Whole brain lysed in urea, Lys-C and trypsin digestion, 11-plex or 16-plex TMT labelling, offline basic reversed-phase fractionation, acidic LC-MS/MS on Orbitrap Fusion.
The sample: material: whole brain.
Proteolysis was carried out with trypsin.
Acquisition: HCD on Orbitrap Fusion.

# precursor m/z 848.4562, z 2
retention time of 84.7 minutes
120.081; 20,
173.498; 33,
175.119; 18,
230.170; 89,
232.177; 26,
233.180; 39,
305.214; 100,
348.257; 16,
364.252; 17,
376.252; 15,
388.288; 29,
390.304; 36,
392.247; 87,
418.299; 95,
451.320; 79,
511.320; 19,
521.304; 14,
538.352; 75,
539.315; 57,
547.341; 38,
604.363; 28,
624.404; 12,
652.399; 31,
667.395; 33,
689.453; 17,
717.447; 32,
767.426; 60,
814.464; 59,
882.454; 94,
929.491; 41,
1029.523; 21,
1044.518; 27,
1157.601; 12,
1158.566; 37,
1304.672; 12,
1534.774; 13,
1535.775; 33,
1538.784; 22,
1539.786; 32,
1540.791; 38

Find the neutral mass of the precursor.
1694.898 Da; that is (m/z − 1.00728) times 2.

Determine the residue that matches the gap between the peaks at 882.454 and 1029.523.
They sit 147.069 apart, and that matches phenylalanine (F) (residue mass 147.068).

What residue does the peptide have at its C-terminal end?
That is lysine (K).

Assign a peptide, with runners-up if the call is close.
1. [TMTpro]-SFLDDFESK[TMTpro], 99%

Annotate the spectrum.
451.320 y1, 538.352 y2, 667.395 y3, 814.464 y4, 929.491 y5, 1044.518 y6, 1157.601 y7, 1304.672 y8, 392.247 b1, 539.315 b2, 652.399 b3, 767.426 b4, 882.454 b5, 1029.523 b6, 1158.566 b7, 521.304 b2-H2O, 364.252 a1, 511.320 a2, 624.404 a3, 120.081 imm F, 305.214 cleaved tag

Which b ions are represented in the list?
b1, b2, b3, b4, b5, b6 and b7.

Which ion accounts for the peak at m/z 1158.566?
m/z 1158.566 = b7; the first 7 residues (SFLDDFE), charge 1+.

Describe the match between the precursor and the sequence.
That is an error of -2.0 ppm, since the calculated m/z is 848.4579.

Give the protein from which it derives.
WAS/WASL interacting protein family, member 2 (Wipf2, D3ZUD3), residues 391 to 399; it is shared, with other genes numbering 1.